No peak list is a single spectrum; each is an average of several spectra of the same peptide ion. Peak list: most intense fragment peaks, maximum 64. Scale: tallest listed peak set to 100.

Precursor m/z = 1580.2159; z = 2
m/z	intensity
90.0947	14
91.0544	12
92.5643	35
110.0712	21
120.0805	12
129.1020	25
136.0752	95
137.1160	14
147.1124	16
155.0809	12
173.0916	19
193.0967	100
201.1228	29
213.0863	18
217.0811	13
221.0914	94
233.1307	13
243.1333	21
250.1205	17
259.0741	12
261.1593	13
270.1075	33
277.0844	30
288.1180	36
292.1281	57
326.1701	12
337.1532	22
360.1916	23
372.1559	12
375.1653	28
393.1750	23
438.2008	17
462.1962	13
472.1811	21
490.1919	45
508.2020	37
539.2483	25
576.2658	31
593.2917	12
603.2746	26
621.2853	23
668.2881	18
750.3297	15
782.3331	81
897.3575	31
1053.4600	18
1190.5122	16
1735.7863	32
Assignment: GYATDIEM[Oxidation]IGIEDGIVEFHRN[Deamidated]NETTSCK [about even] or GYATDIEM[Oxidation]IGIEDGIVEFHRNN[Deamidated]ETTSCK [about even]
The doubt is over which residue is modified.
Annotation for the leading candidate:
90.0947	14	unknown
91.0544	12	unknown
92.5643	35	unknown
110.0712	21	imm H
120.0805	12	imm F
129.1020	25	y1-H2O
136.0752	95	imm Y
137.1160	14	unknown
147.1124	16	y1
155.0809	12	int. AT-H2O
173.0916	19	int. AT
193.0967	100	a2
201.1228	29	unknown
213.0863	18	unknown
217.0811	13	int. TD
221.0914	94	b2
233.1307	13	unknown
243.1333	21	int. IE
250.1205	17	y2
259.0741	12	int. EM[Oxidation]-H2O
261.1593	13	unknown
270.1075	33	int. ATD-H2O
277.0844	30	int. EM[Oxidation]
288.1180	36	int. ATD
292.1281	57	b3
326.1701	12	unknown
337.1532	22	y3
360.1916	23	unknown
372.1559	12	unknown
375.1653	28	b4-H2O
393.1750	23	b4
438.2008	17	y4
462.1962	13	unknown
472.1811	21	unknown
490.1919	45	b5-H2O
508.2020	37	b5
539.2483	25	y5
576.2658	31	unknown
593.2917	12	a6
603.2746	26	b6-H2O
621.2853	23	b6
668.2881	18	y6
750.3297	15	b7
782.3331	81	y7
897.3575	31	b8
1053.4600	18	y9
1190.5122	16	y10
1735.7863	32	y15

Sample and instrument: Species of origin: Escherichia coli. Fragmentation was done with HCD.